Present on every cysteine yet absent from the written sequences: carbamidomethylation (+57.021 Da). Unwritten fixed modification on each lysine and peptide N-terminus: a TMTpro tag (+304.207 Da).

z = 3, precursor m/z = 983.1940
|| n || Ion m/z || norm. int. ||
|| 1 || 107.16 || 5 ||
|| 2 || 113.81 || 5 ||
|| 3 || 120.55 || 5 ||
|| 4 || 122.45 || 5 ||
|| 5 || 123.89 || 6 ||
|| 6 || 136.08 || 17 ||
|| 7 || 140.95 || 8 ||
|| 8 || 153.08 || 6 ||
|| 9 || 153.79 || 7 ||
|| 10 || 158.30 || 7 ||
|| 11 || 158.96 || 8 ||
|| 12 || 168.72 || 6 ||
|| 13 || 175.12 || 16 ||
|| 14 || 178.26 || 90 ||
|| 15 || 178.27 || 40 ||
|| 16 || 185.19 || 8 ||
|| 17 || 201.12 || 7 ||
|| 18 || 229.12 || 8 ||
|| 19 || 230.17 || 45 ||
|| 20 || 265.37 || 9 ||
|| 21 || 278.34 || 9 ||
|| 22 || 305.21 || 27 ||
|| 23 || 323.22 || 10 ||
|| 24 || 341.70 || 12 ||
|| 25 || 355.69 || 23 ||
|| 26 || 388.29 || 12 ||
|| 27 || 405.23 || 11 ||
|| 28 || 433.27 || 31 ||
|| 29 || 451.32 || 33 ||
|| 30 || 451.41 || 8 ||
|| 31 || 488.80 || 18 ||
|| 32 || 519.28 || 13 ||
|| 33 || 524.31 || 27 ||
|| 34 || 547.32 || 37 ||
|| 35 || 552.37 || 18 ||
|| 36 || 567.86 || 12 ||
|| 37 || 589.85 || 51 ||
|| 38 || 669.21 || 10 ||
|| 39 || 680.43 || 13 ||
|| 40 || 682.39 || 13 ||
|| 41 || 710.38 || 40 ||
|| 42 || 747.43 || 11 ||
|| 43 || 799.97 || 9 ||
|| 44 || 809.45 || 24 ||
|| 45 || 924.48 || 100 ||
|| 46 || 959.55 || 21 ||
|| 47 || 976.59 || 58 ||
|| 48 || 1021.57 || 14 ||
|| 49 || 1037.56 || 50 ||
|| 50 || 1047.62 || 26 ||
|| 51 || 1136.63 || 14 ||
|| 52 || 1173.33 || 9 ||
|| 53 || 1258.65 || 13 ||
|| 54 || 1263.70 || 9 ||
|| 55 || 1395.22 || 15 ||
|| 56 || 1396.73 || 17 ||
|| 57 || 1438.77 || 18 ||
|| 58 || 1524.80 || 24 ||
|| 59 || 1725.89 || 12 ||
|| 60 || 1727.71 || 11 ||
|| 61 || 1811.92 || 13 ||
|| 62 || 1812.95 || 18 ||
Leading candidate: QNYVDLVSSLSSSSEAPSQGKR
Certainty: secure
Not ruled out: -
Elemental formula: C113[13C]14H209N31[15N]4O44
Theoretical neutral mass: 2946.5544 Da
Error: +2.0 ppm
Order not fixed by the main ion series: S8-L10, S14-E15, P17-K21
Identified fragments:
* 136.08 = Imm-Y
* 175.12 = y1
* 201.12 = int. SL
* 229.12 = int. DL
* 305.21 = tag ion
* 433.27 = b1
* 488.80 = y6 2+
* 524.31 = y7 2+
* 547.32 = b2
* 682.39 = a3
* 710.38 = b3
* 809.45 = b4
* 924.48 = b5
* 959.55 = y6-NH3
* 976.59 = y6
* 1037.56 = b6
* 1047.62 = y7
* 1136.63 = b7
* 1263.70 = y9
* 1524.80 = y12

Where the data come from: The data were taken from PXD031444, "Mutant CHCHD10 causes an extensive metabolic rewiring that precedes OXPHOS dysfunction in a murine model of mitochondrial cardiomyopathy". The sample was obtained from Mus musculus. Sample conditions: material: heart. The sample was digested using trypsin. The mass spectrometer used was Orbitrap Fusion Lumos, with HCD as the fragmentation method.